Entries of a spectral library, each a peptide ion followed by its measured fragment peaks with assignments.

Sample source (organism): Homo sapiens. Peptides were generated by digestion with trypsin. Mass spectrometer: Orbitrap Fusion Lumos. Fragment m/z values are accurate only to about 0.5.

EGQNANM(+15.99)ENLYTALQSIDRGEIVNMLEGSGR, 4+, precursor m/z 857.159
505.10/100 "y5"
618.14/98 "y6"
1073.59/93 "y20^2"
866.99/91 "y16^2"
376.07/86 "y4"
136.00/85 "immonium Y"
987.39/65 "y18^2"
930.78/64 "y17^2"
931.57/59
1155.03/55 "y21^2"
863.23/52 "y8"
1023.02/51 "y19^2"
922.58/48
988.24/47
1074.47/46
1156.12/42
709.37/40 "y13^2"
864.22/36 "y8 M+1"
749.17/34 "y7"
482.11/31 "b5-H2O or y9^2"
878.27/31
962.22/31 "y9"
619.13/30 "y6 M+1"
868.00/29
1117.32/29 "b10"
505.99/29 "y5 M+1"
359.09/29 "y4-NH3"
1023.97/28
186.01/25
551.08/25
297.04/25 "b3-H2O"
700.97/24
215.05/23 "b4^2 or y2-NH3"
243.09/23
1075.32/23
779.20/22
823.40/22 "y15^2"
970.28/22 "y26-H2O^3 or y26-NH3^3"
488.08/22 "y5-NH3"
175.08/21 "y1"
Posterior probability: 99%

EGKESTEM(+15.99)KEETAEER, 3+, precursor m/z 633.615
129.05/100
863.21/67 "y7"
606.24/45
734.09/43 "y6"
605.11/41 "y5"
321.10/32
175.02/31 "y1"
304.02/28 "y2"
426.13/27
700.85/26
420.10/26
864.07/25 "y7 M+1"
527.18/23
616.15/22
585.41/20
760.90/20
735.27/18 "y6 M+1"
569.81/17 "y9^2"
186.05/17
600.28/17
822.91/16
272.16/15
503.97/15 "y4"
696.59/15
129.97/15
234.06/15
991.22/14 "y8"
758.31/14
627.74/14 "p-H2O^3"
614.31/14
845.14/14 "y7-H2O"
407.98/13
496.35/13 "y8^2"
477.69/13
623.91/12
594.49/12
459.78/12
212.06/12
716.24/12 "y6-H2O"
578.08/12
Posterior probability: 99%